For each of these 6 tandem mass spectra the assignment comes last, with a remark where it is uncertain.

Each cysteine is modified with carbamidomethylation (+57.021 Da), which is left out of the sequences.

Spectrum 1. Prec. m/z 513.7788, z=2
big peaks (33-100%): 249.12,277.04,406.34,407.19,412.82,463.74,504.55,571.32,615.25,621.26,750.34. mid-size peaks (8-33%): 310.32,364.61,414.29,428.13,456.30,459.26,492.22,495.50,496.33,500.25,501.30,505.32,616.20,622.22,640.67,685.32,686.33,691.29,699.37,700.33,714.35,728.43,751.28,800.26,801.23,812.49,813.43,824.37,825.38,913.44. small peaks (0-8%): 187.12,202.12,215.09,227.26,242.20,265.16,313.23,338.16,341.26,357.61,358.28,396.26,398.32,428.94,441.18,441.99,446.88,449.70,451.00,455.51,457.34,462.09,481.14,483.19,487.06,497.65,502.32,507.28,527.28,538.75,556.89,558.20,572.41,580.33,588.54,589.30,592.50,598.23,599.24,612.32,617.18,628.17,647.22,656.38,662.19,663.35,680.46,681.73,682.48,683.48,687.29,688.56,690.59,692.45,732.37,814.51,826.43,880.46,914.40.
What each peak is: no ion series assigned
Likeliest peptide: no confident match

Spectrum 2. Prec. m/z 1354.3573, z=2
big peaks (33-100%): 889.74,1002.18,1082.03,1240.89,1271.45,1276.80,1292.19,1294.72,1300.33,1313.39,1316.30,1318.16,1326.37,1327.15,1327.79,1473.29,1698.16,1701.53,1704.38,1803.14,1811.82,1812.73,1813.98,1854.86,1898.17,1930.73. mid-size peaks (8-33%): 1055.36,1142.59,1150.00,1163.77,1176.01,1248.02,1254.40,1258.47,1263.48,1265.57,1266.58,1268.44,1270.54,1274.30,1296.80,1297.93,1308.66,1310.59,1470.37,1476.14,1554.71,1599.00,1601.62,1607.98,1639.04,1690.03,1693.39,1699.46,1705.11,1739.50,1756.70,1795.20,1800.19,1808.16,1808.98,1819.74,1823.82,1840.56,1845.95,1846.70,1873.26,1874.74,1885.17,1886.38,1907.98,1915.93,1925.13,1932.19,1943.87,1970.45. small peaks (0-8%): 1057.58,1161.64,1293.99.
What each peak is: no ion series assigned
Likeliest peptide: unidentified

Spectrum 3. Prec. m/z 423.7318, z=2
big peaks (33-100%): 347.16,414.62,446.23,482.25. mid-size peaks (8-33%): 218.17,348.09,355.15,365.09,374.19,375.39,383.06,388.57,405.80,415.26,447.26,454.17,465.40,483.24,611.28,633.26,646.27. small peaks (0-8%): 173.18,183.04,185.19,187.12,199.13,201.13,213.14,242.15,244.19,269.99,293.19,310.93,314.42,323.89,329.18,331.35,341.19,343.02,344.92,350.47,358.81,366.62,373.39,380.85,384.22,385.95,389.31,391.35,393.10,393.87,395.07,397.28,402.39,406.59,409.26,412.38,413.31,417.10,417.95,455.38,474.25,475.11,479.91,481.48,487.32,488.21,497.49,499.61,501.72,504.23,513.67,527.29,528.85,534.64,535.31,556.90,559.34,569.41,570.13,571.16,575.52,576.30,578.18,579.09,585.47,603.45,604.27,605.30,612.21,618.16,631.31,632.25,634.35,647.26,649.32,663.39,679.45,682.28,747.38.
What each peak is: y2+ (218.17) | y3+ (347.16) | y4+ (446.23) | y5+ (559.34) | y6+ (646.27) | y3-H2O+ (329.18) | b4-H2O+ (383.06) | b5-H2O+ (482.25) | b6-H2O+ (611.28) | b7-H2O+ (682.28) | p-H2O++ (414.62) | b4-H2O+ iso1 (384.22) | y4+ iso1 (447.26) | b5-H2O+ iso1 (483.24) | b6-H2O+ iso1 (612.21) | y6+ iso1 (647.26)
Likeliest peptide: EASLVEAK
Match confidence: probable
Precursor error: -0.5 ppm

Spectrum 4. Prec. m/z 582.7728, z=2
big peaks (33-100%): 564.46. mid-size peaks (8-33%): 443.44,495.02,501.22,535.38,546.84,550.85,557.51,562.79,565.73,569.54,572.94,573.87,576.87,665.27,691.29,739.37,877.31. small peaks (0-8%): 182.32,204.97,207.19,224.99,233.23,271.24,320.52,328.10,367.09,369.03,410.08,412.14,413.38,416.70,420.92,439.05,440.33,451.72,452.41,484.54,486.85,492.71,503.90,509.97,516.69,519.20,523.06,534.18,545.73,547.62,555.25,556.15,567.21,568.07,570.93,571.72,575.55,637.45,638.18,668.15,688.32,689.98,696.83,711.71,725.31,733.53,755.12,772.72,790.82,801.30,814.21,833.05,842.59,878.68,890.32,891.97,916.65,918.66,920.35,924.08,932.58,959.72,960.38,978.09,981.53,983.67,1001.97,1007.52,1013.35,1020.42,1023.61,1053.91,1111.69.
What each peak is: no ion series assigned
Likeliest peptide: unidentified

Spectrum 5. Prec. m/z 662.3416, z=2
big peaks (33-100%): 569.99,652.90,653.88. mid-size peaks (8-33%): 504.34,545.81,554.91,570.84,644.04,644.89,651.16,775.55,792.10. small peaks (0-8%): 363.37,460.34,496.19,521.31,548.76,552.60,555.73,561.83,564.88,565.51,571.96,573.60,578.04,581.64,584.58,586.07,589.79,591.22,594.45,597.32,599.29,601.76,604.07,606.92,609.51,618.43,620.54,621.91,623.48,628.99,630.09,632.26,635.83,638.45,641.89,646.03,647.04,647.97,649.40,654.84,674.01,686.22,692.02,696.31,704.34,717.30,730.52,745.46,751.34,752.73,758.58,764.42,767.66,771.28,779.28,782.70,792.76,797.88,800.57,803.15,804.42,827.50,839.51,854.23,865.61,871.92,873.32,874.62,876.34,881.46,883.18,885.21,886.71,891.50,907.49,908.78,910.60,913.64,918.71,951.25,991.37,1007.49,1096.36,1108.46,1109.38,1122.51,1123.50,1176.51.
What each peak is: no ion series assigned
Likeliest peptide: unassigned

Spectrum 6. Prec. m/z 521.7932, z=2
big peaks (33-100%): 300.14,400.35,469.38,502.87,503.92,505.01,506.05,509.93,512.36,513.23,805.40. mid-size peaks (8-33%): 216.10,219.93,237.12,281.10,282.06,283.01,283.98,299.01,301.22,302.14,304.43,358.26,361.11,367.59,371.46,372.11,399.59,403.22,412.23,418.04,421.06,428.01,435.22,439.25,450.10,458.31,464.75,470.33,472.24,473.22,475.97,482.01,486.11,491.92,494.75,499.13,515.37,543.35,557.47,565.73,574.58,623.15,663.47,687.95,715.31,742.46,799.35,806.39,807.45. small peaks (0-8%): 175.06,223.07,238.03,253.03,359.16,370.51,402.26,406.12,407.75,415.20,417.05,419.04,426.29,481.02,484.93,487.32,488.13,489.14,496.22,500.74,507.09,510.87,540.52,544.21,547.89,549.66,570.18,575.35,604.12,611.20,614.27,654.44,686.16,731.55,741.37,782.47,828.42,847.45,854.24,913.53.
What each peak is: no ion series assigned
Likeliest peptide: no reliable match

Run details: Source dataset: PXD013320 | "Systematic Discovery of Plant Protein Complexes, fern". The specimen is from Ceratopteris richardii. Native protein complexes of fern (Ceratopteris richardii) frond extract were separated by size exclusion chromatography to profile co-fractionating proteins. Runs are consecutive fractions of a single separation, with no treatment comparison. Protease: trypsin. The data come from Orbitrap Fusion. MS2 resolution: low (0.5 m/z tolerance).